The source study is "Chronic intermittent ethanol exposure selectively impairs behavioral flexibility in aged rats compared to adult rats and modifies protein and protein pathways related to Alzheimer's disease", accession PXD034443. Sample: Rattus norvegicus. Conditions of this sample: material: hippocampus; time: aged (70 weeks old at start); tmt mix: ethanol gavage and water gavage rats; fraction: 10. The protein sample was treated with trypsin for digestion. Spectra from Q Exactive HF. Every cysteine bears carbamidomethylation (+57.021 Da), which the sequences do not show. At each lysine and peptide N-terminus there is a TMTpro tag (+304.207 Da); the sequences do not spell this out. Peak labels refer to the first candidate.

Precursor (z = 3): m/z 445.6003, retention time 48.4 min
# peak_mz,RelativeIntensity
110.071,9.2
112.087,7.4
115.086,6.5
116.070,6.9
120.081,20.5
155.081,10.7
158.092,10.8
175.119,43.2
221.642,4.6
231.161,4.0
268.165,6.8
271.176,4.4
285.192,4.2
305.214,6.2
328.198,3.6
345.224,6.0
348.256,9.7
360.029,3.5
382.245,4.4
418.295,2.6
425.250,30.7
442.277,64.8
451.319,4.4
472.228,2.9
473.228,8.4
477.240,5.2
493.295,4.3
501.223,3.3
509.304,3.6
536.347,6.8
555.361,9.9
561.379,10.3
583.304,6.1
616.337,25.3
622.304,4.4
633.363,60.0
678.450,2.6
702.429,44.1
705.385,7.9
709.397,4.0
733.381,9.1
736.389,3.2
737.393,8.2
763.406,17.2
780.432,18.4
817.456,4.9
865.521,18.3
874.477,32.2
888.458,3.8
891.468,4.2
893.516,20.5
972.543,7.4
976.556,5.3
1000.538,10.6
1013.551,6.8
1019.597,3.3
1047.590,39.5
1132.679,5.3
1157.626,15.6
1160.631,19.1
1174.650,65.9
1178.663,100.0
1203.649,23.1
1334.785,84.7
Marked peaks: immonium R-NH3 112.087, immonium F 120.081, int. PG 155.081, y1-NH3 158.092, y1 175.119, y4²⁺ 221.642, b1²⁺ 231.161, int. IPG 268.165, y2-NH3 271.176, cleaved tag 305.214, y3-NH3 328.198, y3 345.224, y4-NH3 425.250, y4 442.277, y5 555.361, b3-NH3 616.337, b3 633.363, y6 702.429, b4-NH3 763.406, b4 780.432, y7 817.456, a5 865.521, y8 874.477, b5 893.516, a7 1019.597, b7 1047.590, parent 1334.785
Best match: RGDFIPGLR
Chance of being right: 0.99
Mods: only the fixed ones | Molecular formula: C54[13C]7H100N16[15N]2O15 | Calculated mass: 1333.7791 Da | Precursor mass error: -0.0 ppm | Matched intensity: 60% | Bonds covered: 8 of 8 | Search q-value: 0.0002 | Measured neutral mass: 1333.779 Da | Stretches of unproven order: none